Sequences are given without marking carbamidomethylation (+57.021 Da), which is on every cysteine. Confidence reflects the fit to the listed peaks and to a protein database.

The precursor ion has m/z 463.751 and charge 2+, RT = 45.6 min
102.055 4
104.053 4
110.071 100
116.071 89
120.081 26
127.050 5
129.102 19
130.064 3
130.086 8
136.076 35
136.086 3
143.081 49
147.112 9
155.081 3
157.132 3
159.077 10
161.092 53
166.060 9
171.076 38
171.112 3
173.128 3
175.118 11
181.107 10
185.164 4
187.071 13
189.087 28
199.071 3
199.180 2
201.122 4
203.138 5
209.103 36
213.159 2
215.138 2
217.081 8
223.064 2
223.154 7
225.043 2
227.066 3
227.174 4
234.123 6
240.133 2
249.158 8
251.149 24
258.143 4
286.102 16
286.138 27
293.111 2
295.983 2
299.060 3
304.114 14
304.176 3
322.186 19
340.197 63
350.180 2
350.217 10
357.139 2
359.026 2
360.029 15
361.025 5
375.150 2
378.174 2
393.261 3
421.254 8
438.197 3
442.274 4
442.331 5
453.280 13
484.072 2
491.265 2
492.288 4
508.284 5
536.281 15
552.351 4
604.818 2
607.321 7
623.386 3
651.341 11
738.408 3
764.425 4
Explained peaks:
203.138 y2 +AL
340.197 y3 +H
453.280 y4 +I
552.351 y5 +V
623.386 y6 +A
738.408 y7 +D
189.087 b2 +ST
304.114 b3 +D
375.150 b4 +A
322.186 y3-H2O
171.076 b2-H2O
286.102 b3-H2O
357.139 b4-H2O
161.092 a2
286.138 DAV internal
350.217 VIH internal
421.254 AVIH internal
110.071 immonium H
Possible sequences:
* STDAVIHAL | confident, 99%
Bonds covered: 6 of 8
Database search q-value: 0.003
Cleavage: one end was not made by the enzyme
Residues the ladder does not order: S1-T2, A8-L9

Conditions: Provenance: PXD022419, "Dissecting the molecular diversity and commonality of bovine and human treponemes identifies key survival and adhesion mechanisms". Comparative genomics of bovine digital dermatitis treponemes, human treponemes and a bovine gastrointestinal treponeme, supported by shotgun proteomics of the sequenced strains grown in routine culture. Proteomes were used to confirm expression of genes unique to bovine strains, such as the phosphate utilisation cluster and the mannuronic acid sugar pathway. Sample conditions: material: cell pellet. Enzyme: trypsin. For these measurements the instrument was Q Exactive.